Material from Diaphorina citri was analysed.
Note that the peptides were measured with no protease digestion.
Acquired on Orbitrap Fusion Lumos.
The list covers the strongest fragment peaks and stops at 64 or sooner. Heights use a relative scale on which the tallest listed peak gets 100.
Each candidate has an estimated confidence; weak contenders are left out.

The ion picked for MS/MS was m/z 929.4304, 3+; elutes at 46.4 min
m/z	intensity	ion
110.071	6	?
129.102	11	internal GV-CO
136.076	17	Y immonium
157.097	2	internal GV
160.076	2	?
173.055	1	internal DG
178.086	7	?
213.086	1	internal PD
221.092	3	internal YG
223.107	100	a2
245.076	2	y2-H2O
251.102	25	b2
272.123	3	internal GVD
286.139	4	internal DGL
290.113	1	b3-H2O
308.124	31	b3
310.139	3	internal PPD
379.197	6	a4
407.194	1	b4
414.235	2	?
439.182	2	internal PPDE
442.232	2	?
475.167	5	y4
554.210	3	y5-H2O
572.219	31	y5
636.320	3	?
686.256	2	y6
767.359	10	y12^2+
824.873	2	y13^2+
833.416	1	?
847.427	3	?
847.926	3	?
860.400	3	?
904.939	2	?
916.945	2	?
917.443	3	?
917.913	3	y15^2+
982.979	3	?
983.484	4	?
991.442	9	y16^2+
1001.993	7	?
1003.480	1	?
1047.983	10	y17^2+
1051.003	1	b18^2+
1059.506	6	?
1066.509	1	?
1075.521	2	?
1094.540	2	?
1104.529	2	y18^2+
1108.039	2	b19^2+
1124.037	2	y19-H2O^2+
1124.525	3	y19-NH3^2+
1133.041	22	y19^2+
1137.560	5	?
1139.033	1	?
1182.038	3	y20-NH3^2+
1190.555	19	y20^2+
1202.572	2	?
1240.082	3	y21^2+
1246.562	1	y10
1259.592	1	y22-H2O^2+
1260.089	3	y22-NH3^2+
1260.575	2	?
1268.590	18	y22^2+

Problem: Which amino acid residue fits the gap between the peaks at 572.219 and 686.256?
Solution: gap=114.037; residue=asparagine (N); residue mass=114.043

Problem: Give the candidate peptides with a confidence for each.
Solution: SYGVDGLIFGEDMRRYLQNPPDED (prob. 99%)